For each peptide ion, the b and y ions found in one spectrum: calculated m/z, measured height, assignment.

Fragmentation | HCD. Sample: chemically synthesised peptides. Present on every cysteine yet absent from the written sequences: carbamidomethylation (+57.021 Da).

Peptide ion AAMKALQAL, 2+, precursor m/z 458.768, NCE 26
{132.102, 100} y1
{143.081, 40} b2
{203.139, 80} y2
{274.122, 5} b3
{293.673, 4} b6(2+)
{331.198, 9} y3
{357.702, 37} b7(2+)
{387.731, 4} y7(2+)
{393.221, 14} b8(2+)
{402.217, 10} b4
{473.254, 19} b5
{515.319, 4} y5
{586.338, 52} b6
{714.397, 81} b7
{774.454, 54} y7
{785.434, 79} b8
{845.491, 9} y8

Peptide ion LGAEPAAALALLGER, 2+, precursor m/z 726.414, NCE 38
{171.113, 50} b2
{175.119, 20} y1
{242.150, 40} b3
{361.183, 7} y3
{371.193, 6} b4
{474.267, 9} y4
{587.351, 11} y5
{658.388, 25} y6
{681.357, 3} b8
{771.472, 22} y7
{842.509, 24} y8
{913.547, 25} y9
{984.584, 17} y10
{1081.636, 100} y11
{1210.679, 4} y12

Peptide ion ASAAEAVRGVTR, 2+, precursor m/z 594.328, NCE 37
{159.076, 42} b2
{175.119, 100} y1
{230.114, 50} b3
{276.167, 10} y2
{301.151, 26} b4
{379.735, 69} y7(2+)
{430.193, 16} b5
{432.257, 48} y4
{444.257, 9} y8(2+)
{479.775, 14} y9(2+)
{501.230, 9} b6
{515.294, 19} y10(2+)
{558.810, 23} y11(2+)
{756.400, 13} b8
{912.490, 16} b10
{1013.537, 33} b11

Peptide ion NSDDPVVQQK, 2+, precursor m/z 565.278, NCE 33
{147.113, 44} y1
{202.082, 31} b2
{275.171, 8} y2
{349.713, 14} y6(2+)
{403.230, 21} y3
{432.136, 17} b4
{502.298, 33} y4
{698.420, 100} y6
{813.446, 30} y7
{928.473, 30} y8

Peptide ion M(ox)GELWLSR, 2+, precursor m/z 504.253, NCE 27
{175.119, 49} y1
{205.064, 77} b2
{262.151, 56} y2
{334.107, 53} b3
{375.235, 67} y3
{561.314, 100} y4
{674.398, 85} y5
{803.441, 28} y6
{860.462, 37} y7

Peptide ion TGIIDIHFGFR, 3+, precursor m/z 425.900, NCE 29
{159.076, 22} b2
{175.119, 17} y1
{272.160, 5} b3
{332.172, 38} y5(2+)
{379.209, 19} y3
{388.714, 39} y6(2+)
{446.227, 40} y7(2+)
{502.769, 100} y8(2+)
{526.277, 42} y4
{559.311, 17} y9(2+)
{587.822, 42} y10(2+)
{663.336, 42} y5
{776.420, 15} y6
{891.447, 30} y7
{1004.531, 11} y8

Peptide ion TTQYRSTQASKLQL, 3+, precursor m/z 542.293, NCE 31
{132.102, 26} y1
{203.103, 38} b2
{260.160, 14} y2
{373.245, 7} y3
{419.706, 7} b7(2+)
{501.340, 7} y4
{566.328, 9} y10(2+)
{588.372, 20} y5
{647.859, 53} y11(2+)
{659.409, 22} y6
{711.889, 100} y12(2+)
{762.412, 24} y13(2+)

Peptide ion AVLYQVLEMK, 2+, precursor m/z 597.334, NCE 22
{147.113, 7} y1
{171.113, 70} b2
{278.153, 16} y2
{284.197, 48} b3
{374.207, 2} y6(2+)
{407.196, 30} y3
{447.260, 10} b4
{455.739, 6} y7(2+)
{512.281, 86} y8(2+)
{520.280, 17} y4
{561.815, 6} y9(2+)
{575.319, 7} b5
{619.348, 23} y5
{674.387, 11} b6
{747.407, 54} y6
{787.471, 13} b7
{910.470, 93} y7
{916.514, 6} b8
{1023.554, 100} y8
{1047.554, 3} b9
{1122.623, 1} y9

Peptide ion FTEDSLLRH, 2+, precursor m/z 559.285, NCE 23
{156.077, 84} y1
{249.123, 45} b2
{312.178, 19} y2
{313.193, 3} y5(2+)
{370.706, 4} y6(2+)
{378.166, 7} b3
{425.262, 21} y3
{435.227, 36} y7(2+)
{481.751, 7} b8(2+)
{485.751, 57} y8(2+)
{493.193, 16} b4
{538.346, 10} y4
{580.225, 4} b5
{625.378, 37} y5
{740.405, 51} y6
{869.448, 100} y7
{962.494, 74} b8
{970.495, 17} y8

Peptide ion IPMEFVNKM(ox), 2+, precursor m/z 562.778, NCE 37
{166.053, 100} y1
{211.144, 35} b2
{294.148, 73} y2
{408.191, 70} y3
{457.709, 2} y7(2+)
{471.227, 11} b4
{506.236, 60} y8(2+)
{507.260, 37} y4
{654.328, 57} y5
{717.364, 3} b6
{783.371, 62} y6
{914.411, 61} y7
{1011.464, 18} y8